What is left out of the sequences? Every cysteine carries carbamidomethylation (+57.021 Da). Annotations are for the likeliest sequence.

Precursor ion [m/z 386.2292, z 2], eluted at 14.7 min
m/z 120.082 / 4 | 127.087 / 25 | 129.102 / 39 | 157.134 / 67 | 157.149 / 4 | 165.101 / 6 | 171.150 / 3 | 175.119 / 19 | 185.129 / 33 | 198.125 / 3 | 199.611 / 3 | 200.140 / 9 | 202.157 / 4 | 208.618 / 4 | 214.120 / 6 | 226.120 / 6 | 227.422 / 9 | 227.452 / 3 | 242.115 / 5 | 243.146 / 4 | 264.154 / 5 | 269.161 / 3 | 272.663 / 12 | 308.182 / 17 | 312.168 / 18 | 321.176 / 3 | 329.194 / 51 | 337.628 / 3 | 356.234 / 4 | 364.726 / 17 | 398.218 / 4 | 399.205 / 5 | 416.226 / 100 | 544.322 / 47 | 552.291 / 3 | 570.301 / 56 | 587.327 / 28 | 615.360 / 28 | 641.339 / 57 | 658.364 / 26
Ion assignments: 175.12 is y1 +R | 329.19 is y3 +PG | 416.23 is y4 +S | 208.62 is y4++ | 587.33 is y5 +K(+43.01) | 658.36 is y6 +A | 185.13 is b2 +LA | 356.23 is b3 +K(+43.01) | 312.17 is y3-NH3 | 398.22 is y4-H2O | 199.61 is y4-H2O++ | 570.30 is y5-NH3 | 641.34 is y6-NH3 | 321.18 is y6-NH3++ | 157.13 is a2 | 242.12 is int(SPG) | 243.15 is int(AK(+43.01))
Proposed sequence: LAK(+43.01)SPGR
Probability: 0.80
Alternative assignments: (+43.01)-LAKSPGR (prob. 0.05)
These differ only in where the modification sits.
Protein match: Suppressor of SWI4 1 homolog (PPAN, Q9NQ55)
Protein's organism: Homo sapiens
Observed mass: 770.444 Da

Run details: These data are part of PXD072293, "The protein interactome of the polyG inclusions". Taxon: Homo sapiens. Sample conditions: strain: HEK293T; material: cells; genotype: nuclear polyG-EGFP overexpression; treatment: transfection with polyG-EGFP plasmid; time: 48 hours post transfection; extract: purified sarcosyl-insoluble inclusion fraction. Digestion was done with trypsin. Which instrument and fragmentation? timsTOF Pro and HCD.